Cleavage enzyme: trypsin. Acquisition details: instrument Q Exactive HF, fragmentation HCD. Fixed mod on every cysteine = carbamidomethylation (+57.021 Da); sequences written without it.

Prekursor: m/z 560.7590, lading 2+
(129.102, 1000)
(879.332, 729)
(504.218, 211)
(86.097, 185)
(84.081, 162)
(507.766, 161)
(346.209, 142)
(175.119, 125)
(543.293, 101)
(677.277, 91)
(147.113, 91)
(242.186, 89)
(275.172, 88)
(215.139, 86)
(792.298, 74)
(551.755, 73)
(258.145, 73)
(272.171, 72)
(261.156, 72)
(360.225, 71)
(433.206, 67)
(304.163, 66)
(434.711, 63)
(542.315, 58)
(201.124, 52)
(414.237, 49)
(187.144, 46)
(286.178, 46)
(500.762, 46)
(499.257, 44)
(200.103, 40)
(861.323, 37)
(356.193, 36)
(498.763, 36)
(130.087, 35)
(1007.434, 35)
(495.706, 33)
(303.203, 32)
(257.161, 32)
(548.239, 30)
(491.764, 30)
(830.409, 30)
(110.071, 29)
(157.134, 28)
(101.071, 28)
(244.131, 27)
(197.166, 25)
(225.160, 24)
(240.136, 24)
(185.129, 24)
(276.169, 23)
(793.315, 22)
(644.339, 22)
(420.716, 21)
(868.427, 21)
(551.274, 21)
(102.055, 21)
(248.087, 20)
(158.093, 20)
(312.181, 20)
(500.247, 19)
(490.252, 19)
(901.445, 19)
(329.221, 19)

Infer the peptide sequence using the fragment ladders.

The precursor's neutral mass is 1119.503 Da, given m/z 560.7590 and charge 2+.

The y series is read from the C-terminus and starts from water plus a proton (19.018):
y1 175.119: +156.101 = R
y2 304.163: +129.044 = E
y3 433.206: +129.043 = E
y4 548.239: +115.033 = D
y5 677.277: +129.038 = E
y6 792.298: +115.021 = D
y7 879.332: +87.034 = S
y8 1007.434: +128.102 = K
From the end of the y ladder to the whole peptide (MH+): 113.08 = L/I

b ladder as read from the N-terminus, with a proton (1.007) as the base:
b2 242.186: +241.179 = a gap consistent with K + L/I
b3 329.221: +87.035 = S

Peptide: LKSDEDEER | calculated mass: 1119.504 Da. Telling L from I takes more than these masses.

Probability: 0.99
Ion assignments:
ion	m/z
y7	879.332
y8 2+	504.218
L/I immonium	86.097
K-NH3 immonium	84.081
y1	175.119
y5	677.277
b2	242.186
y6	792.298
precursor-H2O 2+	551.755
y3	433.206
y2	304.163
y7-H2O	861.323
y8	1007.434
y8-NH3 2+	495.706
y4	548.239
b2-NH3	225.160
E immonium	102.055
y1-NH3	158.093
b3	329.221